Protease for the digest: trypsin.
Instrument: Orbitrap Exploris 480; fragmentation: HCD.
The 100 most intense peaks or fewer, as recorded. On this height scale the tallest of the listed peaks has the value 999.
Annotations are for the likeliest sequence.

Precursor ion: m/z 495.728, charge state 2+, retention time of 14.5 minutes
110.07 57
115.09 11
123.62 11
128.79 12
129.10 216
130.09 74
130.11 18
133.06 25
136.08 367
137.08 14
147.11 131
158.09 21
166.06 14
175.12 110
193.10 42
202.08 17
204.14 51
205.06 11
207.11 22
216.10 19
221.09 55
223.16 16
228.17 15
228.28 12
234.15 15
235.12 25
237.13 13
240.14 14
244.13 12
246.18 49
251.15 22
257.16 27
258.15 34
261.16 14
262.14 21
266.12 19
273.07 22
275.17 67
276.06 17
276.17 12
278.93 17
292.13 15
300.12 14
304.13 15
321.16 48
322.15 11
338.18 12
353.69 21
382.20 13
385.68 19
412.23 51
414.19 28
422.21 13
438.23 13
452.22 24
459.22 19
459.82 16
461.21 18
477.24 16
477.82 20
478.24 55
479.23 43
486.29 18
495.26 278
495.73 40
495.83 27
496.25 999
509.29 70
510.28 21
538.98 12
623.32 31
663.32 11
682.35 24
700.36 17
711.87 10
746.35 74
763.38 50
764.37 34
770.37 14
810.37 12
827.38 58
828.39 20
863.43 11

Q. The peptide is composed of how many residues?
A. 8 residues in total.

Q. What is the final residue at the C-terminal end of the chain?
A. K (lysine).

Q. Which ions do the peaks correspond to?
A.
136.08  immonium Y
129.10  y1-H2O
147.11  y1
130.09  y1-NH3
509.29  y4
275.17  y2
827.38  y7
110.07  immonium H
221.09  b2
412.23  y3
193.10  a2
495.73  p(2+)
258.15  y2-NH3
623.32  y5
414.19  y7(2+)
257.16  y2-H2O
353.69  y6-CH4SO(2+)
828.39  y7 M+1
385.68  y6(2+)
266.12  int(HQ)
130.11  y1-H2O M+1
304.13  b3-CH4SO
770.37  y6
137.08  immonium Y M+1
382.20  y7-CH4SO(2+)
276.17  y2 M+1
810.37  y7-NH3
205.06  int(GM(ox))

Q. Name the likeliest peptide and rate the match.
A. YGM(ox)NPHQK (prob. 0.99)

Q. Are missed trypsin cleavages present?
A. Zero.

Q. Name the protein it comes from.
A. Bifunctional purine biosynthesis protein ATIC (A0A8R2HNV9), residues 209 to 216.

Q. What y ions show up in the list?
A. y1, y2, y3, y4, y5, y6 and y7.